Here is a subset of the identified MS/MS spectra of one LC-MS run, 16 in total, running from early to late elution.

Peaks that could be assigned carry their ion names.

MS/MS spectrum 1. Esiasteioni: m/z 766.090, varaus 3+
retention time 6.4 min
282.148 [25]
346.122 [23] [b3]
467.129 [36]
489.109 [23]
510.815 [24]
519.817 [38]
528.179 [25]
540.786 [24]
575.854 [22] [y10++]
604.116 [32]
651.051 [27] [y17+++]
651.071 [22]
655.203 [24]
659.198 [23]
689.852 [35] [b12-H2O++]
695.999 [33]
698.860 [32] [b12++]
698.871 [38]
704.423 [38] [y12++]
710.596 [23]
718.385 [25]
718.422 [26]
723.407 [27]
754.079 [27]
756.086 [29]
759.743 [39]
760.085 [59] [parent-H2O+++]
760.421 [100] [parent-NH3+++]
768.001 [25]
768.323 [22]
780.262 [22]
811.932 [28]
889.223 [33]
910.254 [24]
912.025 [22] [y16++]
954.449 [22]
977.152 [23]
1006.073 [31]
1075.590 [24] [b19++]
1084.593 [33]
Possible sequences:
- ESEKSAKEKELHPKTQSVLK, probability 0.90

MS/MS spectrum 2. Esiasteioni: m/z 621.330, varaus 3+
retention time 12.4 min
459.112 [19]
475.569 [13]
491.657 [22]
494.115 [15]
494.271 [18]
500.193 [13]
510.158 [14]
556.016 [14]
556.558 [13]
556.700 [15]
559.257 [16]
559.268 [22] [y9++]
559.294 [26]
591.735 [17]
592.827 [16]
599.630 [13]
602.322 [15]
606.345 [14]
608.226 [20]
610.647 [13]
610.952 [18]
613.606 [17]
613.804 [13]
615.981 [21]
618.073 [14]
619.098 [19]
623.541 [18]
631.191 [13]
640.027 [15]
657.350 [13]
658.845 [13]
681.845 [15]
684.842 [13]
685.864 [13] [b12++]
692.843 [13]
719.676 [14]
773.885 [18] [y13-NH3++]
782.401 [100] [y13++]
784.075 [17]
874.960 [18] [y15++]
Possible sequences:
- [+42.0106]-AGKPVLHHFNARGRME, probability 0.90

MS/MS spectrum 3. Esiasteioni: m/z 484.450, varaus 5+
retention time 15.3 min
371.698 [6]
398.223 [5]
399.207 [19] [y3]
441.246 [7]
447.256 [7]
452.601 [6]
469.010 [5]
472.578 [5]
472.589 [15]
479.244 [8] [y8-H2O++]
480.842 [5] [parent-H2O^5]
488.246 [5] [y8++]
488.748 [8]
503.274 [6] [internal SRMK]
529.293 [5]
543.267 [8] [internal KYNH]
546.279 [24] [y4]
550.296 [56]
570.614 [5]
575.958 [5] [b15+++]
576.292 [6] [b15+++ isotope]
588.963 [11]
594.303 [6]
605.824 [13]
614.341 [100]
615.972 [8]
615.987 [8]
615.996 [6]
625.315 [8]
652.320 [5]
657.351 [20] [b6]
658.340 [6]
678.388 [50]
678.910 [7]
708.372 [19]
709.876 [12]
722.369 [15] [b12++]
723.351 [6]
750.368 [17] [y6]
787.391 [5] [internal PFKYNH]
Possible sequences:
- GPSRMKPFKYNHPQGFFSHR, probability 0.90

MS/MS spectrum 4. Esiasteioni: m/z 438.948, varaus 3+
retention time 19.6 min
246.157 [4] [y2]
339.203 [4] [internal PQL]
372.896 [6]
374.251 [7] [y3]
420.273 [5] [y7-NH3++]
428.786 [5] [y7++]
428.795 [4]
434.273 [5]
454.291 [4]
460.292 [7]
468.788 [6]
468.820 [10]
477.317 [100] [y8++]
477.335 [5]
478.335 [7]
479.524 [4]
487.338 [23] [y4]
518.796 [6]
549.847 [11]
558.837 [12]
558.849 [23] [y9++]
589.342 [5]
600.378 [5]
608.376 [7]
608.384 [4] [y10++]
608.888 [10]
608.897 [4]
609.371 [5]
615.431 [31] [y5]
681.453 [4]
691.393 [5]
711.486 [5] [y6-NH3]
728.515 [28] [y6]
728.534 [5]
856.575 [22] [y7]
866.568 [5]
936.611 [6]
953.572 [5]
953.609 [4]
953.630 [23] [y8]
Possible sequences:
- VVYPQLKLKAR, probability 0.99

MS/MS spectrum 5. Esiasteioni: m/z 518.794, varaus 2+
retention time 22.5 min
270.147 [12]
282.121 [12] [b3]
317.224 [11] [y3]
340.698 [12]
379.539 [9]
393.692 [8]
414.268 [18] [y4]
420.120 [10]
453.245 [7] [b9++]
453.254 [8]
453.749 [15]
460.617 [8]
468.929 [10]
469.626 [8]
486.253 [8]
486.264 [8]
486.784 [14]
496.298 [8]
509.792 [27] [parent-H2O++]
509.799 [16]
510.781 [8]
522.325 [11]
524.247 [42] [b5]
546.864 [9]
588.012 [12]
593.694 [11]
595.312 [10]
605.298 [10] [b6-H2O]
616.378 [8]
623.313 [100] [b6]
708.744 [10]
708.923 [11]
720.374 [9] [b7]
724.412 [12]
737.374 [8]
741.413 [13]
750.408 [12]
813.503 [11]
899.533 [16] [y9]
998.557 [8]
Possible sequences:
- HSGLEVPKGL, probability 0.99

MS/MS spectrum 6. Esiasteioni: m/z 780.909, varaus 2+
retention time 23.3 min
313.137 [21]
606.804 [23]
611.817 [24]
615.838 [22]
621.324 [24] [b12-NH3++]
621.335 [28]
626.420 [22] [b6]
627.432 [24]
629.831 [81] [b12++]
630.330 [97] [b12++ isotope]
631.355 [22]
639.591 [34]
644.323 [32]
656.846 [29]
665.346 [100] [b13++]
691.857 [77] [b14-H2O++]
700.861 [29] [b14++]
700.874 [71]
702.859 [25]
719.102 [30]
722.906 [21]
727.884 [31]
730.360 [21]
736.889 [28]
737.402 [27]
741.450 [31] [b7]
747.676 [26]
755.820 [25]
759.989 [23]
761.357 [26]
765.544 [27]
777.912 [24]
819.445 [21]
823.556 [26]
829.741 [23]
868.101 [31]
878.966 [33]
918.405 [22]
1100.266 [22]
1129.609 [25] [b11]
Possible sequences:
- KAVLTIDETGTEAAAA, probability 0.90

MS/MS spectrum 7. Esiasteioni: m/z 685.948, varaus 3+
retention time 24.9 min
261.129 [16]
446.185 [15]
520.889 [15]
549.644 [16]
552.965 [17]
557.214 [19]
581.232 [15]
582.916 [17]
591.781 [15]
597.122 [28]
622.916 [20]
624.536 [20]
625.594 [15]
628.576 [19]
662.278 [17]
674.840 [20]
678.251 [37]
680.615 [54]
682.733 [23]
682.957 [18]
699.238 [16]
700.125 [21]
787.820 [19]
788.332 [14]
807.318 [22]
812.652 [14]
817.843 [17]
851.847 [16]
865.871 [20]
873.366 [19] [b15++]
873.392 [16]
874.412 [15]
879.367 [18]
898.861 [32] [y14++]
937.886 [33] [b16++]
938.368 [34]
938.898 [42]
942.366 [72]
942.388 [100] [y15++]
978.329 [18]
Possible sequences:
- TASYFDDHPNHPFTDEY, probability 0.90

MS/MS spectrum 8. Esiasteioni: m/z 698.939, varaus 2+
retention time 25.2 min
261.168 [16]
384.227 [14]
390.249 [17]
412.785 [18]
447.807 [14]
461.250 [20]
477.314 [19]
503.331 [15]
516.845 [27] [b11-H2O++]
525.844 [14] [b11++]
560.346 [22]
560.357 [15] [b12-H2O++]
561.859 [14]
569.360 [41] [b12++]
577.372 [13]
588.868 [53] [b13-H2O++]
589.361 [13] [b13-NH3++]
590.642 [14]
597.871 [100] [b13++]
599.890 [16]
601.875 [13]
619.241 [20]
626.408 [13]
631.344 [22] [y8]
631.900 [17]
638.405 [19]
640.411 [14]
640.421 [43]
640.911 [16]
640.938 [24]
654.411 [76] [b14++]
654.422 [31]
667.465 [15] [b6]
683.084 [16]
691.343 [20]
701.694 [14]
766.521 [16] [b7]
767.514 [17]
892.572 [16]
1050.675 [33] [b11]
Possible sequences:
- VKRVAIVGAGVSGLA, probability 0.90

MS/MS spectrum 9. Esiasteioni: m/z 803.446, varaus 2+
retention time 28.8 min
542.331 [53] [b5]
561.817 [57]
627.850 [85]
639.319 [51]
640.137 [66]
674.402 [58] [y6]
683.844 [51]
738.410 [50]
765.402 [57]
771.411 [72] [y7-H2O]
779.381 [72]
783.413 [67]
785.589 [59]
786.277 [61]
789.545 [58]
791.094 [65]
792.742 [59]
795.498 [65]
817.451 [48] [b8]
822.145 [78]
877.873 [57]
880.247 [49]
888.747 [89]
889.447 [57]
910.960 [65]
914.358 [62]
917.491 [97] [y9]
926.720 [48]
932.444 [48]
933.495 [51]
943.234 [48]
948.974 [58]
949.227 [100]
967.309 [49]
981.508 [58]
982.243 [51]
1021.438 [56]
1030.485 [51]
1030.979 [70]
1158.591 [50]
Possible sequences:
- AKDVKFGADARALML, probability 0.90

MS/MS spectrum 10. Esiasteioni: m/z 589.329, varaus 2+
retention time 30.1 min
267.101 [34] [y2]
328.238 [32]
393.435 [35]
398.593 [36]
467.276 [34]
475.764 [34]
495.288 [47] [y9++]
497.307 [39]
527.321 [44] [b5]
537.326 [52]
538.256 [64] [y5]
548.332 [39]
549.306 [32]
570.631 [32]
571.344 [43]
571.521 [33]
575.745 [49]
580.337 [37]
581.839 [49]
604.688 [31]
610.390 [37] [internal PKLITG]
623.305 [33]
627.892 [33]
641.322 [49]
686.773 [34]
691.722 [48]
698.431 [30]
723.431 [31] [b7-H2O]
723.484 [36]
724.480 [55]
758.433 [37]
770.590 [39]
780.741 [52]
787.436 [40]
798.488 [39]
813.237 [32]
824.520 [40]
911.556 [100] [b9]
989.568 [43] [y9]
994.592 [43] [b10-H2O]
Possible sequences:
- TSPKLITGLTM[+15.9949], probability 0.99

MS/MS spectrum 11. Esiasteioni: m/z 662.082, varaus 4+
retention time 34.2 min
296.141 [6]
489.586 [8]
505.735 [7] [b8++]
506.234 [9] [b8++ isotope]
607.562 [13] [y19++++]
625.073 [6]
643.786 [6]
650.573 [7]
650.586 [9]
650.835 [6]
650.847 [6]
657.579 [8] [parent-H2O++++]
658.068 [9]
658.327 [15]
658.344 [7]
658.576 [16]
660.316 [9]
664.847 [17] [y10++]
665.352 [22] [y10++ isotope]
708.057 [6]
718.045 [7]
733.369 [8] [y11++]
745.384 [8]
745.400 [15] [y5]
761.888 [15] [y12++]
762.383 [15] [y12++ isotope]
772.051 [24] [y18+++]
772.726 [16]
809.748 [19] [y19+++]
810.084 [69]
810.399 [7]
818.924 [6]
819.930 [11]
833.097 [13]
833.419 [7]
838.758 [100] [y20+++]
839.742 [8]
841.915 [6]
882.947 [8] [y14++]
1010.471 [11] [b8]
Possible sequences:
- MSLYRTEELGHPRSQDYRLFF, probability 0.90

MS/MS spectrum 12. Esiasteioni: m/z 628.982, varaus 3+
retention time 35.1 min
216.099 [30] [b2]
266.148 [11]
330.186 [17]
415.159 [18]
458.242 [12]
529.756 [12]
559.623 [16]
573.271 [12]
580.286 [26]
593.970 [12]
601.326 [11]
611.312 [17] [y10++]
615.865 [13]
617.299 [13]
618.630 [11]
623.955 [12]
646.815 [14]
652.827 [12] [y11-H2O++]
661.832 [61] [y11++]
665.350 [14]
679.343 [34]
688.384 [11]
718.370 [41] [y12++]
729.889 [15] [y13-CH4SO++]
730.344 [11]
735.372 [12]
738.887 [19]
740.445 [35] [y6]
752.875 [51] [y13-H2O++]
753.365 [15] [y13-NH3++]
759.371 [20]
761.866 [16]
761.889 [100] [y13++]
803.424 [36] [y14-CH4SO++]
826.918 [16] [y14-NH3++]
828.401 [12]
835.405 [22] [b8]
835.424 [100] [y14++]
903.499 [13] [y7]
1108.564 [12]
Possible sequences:
- SQFSLTNGM[+15.9949]YPHKLVF, probability 0.99

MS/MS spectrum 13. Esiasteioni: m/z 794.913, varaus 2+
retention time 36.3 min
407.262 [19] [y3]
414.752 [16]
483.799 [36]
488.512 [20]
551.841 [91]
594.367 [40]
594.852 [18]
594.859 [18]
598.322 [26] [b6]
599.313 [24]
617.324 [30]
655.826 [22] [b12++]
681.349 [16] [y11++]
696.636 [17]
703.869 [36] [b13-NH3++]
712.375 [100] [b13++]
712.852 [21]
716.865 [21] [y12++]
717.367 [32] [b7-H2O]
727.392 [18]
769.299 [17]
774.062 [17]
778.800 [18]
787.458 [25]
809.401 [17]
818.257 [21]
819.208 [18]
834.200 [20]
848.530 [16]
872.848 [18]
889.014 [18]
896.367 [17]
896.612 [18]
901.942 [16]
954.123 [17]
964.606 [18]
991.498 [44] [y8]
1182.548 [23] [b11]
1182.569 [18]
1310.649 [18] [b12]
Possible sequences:
- GVAEQLHNEGFKLF, probability 0.90

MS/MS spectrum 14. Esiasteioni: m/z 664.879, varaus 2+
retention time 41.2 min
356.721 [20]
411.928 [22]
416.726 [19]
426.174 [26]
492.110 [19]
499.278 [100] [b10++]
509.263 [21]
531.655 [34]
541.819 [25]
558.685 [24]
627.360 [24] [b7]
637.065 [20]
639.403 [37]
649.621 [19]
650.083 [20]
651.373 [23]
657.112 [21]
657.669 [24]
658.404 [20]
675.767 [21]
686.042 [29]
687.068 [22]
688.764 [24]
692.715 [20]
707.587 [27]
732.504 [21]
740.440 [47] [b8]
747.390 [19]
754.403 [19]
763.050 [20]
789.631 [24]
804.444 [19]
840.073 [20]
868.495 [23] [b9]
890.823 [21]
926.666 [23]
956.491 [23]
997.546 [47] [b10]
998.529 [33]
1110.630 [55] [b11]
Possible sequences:
- GSLARAALQELLS, probability 0.90

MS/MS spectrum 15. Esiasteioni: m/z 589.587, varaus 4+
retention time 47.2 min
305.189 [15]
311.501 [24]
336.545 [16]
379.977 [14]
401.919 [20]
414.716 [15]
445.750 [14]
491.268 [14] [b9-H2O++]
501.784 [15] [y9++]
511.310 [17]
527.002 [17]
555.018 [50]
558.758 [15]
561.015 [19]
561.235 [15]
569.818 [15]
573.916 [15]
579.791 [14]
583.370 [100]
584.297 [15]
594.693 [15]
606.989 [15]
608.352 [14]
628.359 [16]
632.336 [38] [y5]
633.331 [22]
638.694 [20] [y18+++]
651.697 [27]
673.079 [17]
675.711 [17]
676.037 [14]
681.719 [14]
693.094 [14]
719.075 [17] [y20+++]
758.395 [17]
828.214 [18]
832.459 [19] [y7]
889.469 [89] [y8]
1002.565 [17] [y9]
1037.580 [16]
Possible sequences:
- SLLQEAKTQAALVLGSLEARKE, probability 0.90

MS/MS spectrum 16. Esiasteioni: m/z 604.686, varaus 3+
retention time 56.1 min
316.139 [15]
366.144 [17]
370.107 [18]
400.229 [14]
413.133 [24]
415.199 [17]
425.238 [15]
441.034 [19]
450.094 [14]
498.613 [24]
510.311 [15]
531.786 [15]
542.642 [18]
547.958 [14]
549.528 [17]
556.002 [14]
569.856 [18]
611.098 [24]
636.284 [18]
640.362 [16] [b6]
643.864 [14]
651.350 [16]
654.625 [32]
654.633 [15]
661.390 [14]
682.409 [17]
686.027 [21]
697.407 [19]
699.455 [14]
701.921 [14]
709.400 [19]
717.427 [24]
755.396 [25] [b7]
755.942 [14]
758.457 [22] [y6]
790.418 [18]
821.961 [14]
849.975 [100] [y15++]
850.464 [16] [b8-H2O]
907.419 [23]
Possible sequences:
- IGDQILDLSVIKHLFT, probability 0.90

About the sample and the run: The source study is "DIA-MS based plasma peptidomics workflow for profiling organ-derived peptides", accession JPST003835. The sample was obtained from Mus musculus. Recorded for this sample: material: liver; extract: endogenous peptide extract. Take into account that no protease digestion was applied to these peptides. The mass spectrometer was timsTOF HT.